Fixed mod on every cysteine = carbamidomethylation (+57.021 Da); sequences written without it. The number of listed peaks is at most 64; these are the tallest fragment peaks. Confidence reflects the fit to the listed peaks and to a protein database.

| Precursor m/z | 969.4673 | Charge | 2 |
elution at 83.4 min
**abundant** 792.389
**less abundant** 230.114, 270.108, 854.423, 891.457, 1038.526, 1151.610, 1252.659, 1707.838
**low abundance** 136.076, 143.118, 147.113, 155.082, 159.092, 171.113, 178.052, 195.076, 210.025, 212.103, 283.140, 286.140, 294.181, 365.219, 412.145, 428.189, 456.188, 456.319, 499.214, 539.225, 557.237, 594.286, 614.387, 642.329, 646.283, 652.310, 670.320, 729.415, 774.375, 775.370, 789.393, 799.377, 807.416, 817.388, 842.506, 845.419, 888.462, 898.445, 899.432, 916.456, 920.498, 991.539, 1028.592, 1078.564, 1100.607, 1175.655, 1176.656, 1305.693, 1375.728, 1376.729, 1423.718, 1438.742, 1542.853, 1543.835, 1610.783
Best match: TQPGDWTLFVPTNDAFK selected as M+1
Certainty: 0.90
PTMs: none; Molecular formula: C90H129N21O27; Share of listed intensity explained: 66%; Bonds covered: 12 of 16; Organism: Homo sapiens; Order not shown by the fragments: T1-Q2, G4-D5, P11-T12, N13-D14
What each peak is: y_7 (792.389) | y_9 (1038.526) | y_8 (891.457) | int(PGD) (270.108) | y_10 (1151.610) | y_11 (1252.659) | b_2 (230.114) | y_15 (1707.838) | y_15++ (854.423) | int(PGDW) (456.188) | int(PGDWTL) (670.320) | int(PGDWT) (557.237) | b_2-H2O (212.103) | y_12 (1438.742) | imm W (159.092) | b_5 (499.214) | y_1 (147.113) | y_2 (294.181) | int(QPG) (283.140) | y_7-H2O (774.375) | y_3 (365.219) | int(PG) (155.082) | int(PTNDAF) (646.283) | y_5 (594.286) | y_14 (1610.783) | y_15-H2O++ (845.419) | b_8 (899.432)

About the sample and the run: The sample was sourced from Homo sapiens. The sample: material: lung tissue; clinical group: adjacent non-malignant lung tissue; method: nanoLC-MS/MS, Q Exactive Plus, data-dependent, label-free. Fragmentation | HCD.